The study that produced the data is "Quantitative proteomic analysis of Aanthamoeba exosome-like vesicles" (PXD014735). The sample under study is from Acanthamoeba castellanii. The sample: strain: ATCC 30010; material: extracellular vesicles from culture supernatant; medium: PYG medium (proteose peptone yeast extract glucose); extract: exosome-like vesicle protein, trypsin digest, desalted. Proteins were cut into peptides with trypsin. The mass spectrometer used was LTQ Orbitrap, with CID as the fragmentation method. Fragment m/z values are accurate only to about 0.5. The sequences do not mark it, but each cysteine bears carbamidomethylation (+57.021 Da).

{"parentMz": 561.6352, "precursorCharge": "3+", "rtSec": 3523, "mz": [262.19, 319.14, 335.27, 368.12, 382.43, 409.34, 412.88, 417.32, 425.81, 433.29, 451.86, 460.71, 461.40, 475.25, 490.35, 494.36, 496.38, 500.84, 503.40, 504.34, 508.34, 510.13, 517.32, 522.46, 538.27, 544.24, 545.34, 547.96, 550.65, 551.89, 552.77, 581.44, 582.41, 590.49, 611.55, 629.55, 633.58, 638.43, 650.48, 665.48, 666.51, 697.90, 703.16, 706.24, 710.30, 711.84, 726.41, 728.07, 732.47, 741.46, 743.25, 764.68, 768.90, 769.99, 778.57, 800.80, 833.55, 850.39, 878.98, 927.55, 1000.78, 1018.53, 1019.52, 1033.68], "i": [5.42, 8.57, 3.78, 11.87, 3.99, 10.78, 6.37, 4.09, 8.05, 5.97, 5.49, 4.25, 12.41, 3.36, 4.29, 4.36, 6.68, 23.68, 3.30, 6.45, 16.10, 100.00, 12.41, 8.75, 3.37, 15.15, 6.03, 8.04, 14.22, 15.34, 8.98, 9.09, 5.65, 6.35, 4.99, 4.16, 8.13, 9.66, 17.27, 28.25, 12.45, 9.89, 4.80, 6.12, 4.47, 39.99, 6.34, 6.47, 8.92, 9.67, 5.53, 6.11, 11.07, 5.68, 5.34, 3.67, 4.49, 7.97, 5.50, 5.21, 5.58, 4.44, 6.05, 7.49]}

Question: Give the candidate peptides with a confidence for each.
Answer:
1. WHDLIPASLQIFDK: confident, 99%

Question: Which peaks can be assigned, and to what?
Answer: 262.19 (y2), 409.34 (y3), 425.81 (y7(2+)), 500.84 (y9-18(2+)), 508.34 (b9-18(2+)), 510.13 (y9(2+)), 517.32 (b9(2+)), 522.46 (y4), 581.44 (b10(2+)), 650.48 (y5), 665.48 (b5), 666.51 (b5+i), 711.84 (b12(2+)), 768.90 (b13(2+)), 833.55 (b7), 1033.68 (b9)

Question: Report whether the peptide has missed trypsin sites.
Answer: None present.

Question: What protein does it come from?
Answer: linoleate 8R-lipoxygenase (ACA1_097600, L8GJT1), residues 438 to 451.

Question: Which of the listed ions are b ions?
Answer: b5, b7, b9, b10, b12 and b13.

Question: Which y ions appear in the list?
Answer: y2, y3, y4, y5, y7 and y9.